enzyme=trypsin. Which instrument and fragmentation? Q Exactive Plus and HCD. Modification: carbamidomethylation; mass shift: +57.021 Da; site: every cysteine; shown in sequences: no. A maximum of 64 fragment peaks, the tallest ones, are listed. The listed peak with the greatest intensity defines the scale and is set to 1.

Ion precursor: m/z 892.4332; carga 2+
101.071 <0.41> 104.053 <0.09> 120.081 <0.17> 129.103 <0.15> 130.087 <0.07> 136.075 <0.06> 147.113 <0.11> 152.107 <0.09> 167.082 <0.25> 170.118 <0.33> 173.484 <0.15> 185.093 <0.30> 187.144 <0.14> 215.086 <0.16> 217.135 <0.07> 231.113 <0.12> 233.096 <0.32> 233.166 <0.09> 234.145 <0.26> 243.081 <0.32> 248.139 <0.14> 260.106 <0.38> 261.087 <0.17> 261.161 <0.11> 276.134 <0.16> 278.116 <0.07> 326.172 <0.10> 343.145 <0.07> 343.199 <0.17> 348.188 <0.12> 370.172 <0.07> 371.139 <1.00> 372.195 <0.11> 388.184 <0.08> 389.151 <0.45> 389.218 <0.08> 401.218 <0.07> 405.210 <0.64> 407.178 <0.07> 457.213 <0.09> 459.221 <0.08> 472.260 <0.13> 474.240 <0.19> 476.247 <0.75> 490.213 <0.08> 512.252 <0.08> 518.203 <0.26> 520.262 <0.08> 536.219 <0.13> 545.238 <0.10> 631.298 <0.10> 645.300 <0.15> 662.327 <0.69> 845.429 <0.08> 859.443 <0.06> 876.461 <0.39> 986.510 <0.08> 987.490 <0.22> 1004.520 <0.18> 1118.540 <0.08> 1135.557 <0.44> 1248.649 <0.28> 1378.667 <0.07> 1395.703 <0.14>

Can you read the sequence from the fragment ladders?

The precursor ion (m/z 892.4332, charge 2+) has a neutral mass of 1782.852 Da.

y series, C-terminal end first, starting from the mass of water plus a proton (19.018):
y1 147.113: +128.095 = K
y2 234.145: +87.032 = S
y3 348.188: +114.043 = N
y4 405.210: +57.022 = G
y5 476.247: +71.037 = A
y6 662.327: +186.080 = W
y 876.461: +214.134 = a gap that may be L/I + T (this step gives no order)
y 1004.520: +128.059 = Q
y 1135.557: +131.037 = M
y 1248.649: +113.092 = L/I
y 1395.703: +147.054 = F
From the last y ion to the intact peptide (MH+): 388.16 = an unassigned stretch

b ions read from the N-terminal end; the starting point is a proton (1.007):
b2 261.087: +260.080 = a gap that may be E + M (this step gives no order)
b3 389.151: +128.064 = Q
b4 536.219: +147.068 = F

The steps fix [gap 260.080]QFLMQ[gap 214.134]WAGNSK, where a mass stands for residues that they leave open. Any L could be I.

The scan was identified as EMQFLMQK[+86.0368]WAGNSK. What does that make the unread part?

260.080: EM, 260.083 by calculation
214.134: K[+86.0368], 214.132 by calculation
Total: 1782.843 Da calculated, 1782.852 Da from the precursor.

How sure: fairly confident
Interpreted peaks:
101.071	imm Q
104.053	imm M
120.081	imm F
129.103	y1-18
130.087	y1-17
147.113	y1
233.096	a2
233.166	int(FL-28)
234.145	y2
243.081	b2-18
248.139	int(QF-28)
260.106	int(MQ)
261.087	b2
261.161	int(FL)
276.134	int(QF)
343.199	int(QK[+86.0368])
348.188	y3
371.139	b3-18
388.184	y4-17
389.151	b3
389.218	int(QFL)
401.218	int(K[+86.0368]W)
405.210	y4
407.178	int(MQF)
459.221	y5-17
472.260	int(K[+86.0368]WA)
474.240	int(MQK[+86.0368])
476.247	y5
518.203	b4-18
520.262	int(MQFL)
536.219	b4
631.298	b5-18
645.300	y6-17
662.327	y6
876.461	y7
986.510	y8-18
987.490	y8-17
1004.520	y8
1118.540	y9-17
1135.557	y9
1248.649	y10
1395.703	y11